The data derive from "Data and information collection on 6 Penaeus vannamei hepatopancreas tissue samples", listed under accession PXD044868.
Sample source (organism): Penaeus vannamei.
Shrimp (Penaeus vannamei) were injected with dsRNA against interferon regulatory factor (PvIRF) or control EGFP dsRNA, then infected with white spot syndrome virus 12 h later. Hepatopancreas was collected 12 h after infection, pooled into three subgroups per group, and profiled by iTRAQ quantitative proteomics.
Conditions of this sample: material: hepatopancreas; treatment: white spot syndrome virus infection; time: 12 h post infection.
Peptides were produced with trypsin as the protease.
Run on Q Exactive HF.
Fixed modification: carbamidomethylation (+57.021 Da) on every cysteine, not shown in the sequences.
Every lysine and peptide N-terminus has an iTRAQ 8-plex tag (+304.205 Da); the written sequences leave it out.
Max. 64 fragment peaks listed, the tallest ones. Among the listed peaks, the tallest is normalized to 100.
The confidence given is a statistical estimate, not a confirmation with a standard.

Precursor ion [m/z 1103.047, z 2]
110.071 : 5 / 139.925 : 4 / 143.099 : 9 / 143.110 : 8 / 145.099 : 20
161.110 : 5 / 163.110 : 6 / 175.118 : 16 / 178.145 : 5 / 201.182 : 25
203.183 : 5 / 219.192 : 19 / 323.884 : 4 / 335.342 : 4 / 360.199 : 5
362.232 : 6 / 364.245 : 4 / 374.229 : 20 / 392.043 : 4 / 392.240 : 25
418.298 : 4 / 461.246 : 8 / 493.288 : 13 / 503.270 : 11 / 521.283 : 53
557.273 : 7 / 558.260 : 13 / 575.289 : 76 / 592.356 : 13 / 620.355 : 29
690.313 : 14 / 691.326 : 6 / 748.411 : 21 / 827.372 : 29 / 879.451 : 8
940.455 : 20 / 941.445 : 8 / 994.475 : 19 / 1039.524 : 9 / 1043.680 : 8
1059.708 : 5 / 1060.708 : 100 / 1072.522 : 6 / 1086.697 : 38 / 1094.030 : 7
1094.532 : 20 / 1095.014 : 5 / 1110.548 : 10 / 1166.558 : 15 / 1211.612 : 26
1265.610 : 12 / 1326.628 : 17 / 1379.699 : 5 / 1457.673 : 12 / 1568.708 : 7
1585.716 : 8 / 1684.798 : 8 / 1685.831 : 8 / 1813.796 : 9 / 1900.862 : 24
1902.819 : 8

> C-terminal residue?
The residue is arginine (R).

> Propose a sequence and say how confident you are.
  SEVQMDTAVIHDNTQGR	99%

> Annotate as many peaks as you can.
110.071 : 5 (immonium H) / 139.925 : 4 (?) / 143.099 : 9 (?) / 143.110 : 8 (?) / 145.099 : 20 (?)
161.110 : 5 (?) / 163.110 : 6 (?) / 175.118 : 16 (y1) / 178.145 : 5 (?) / 201.182 : 25 (?)
203.183 : 5 (?) / 219.192 : 19 (?) / 323.884 : 4 (?) / 335.342 : 4 (?) / 360.199 : 5 (y3)
362.232 : 6 (?) / 364.245 : 4 (a1) / 374.229 : 20 (?) / 392.043 : 4 (?) / 392.240 : 25 (b1)
418.298 : 4 (?) / 461.246 : 8 (y4) / 493.288 : 13 (a2) / 503.270 : 11 (b2-H2O) / 521.283 : 53 (b2)
557.273 : 7 (y5-H2O) / 558.260 : 13 (y5-NH3) / 575.289 : 76 (y5) / 592.356 : 13 (a3) / 620.355 : 29 (b3)
690.313 : 14 (y6) / 691.326 : 6 (?) / 748.411 : 21 (b4) / 827.372 : 29 (y7) / 879.451 : 8 (b5)
940.455 : 20 (y8) / 941.445 : 8 (?) / 994.475 : 19 (b6) / 1039.524 : 9 (y9) / 1043.680 : 8 (?)
1059.708 : 5 (?) / 1060.708 : 100 (?) / 1072.522 : 6 (?) / 1086.697 : 38 (?) / 1094.030 : 7 (precursor-H2O^2)
1094.532 : 20 (precursor-NH3^2) / 1095.014 : 5 (?) / 1110.548 : 10 (y10) / 1166.558 : 15 (b8) / 1211.612 : 26 (y11)
1265.610 : 12 (b9) / 1326.628 : 17 (y12) / 1379.699 : 5 (?) / 1457.673 : 12 (y13) / 1568.708 : 7 (y14-NH3)
1585.716 : 8 (y14) / 1684.798 : 8 (y15) / 1685.831 : 8 (?) / 1813.796 : 9 (?) / 1900.862 : 24 (?)
1902.819 : 8 (?)